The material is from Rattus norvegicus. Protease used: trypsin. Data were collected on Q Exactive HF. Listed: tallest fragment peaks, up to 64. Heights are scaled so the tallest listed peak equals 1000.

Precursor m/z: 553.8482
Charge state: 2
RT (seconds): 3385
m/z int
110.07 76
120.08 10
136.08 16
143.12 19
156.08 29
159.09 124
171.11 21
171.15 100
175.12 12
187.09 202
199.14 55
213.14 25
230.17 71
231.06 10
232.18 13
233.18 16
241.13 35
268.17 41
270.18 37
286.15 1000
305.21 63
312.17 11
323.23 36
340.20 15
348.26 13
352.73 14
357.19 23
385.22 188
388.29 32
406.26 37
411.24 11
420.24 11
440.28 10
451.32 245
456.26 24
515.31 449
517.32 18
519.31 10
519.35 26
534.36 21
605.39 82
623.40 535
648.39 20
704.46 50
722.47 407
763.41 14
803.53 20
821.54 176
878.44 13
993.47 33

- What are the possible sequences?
  #1 VWVVATK(+304.21) [probable]

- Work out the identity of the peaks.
  451.32 -> y1, 623.40 -> y3, 722.47 -> y4, 821.54 -> y5, 286.15 -> b2, 385.22 -> b3, 534.36 -> y2-H2O, 605.39 -> y3-H2O, 704.46 -> y4-H2O, 352.73 -> y4-H2O^2, 803.53 -> y5-H2O, 143.12 -> internal VA-CO, 171.11 -> internal VA, 171.15 -> internal VV-CO, 199.14 -> internal VV, 270.18 -> internal VVA, 456.26 -> internal WVVA, 159.09 -> imm W, 305.21 -> tag ion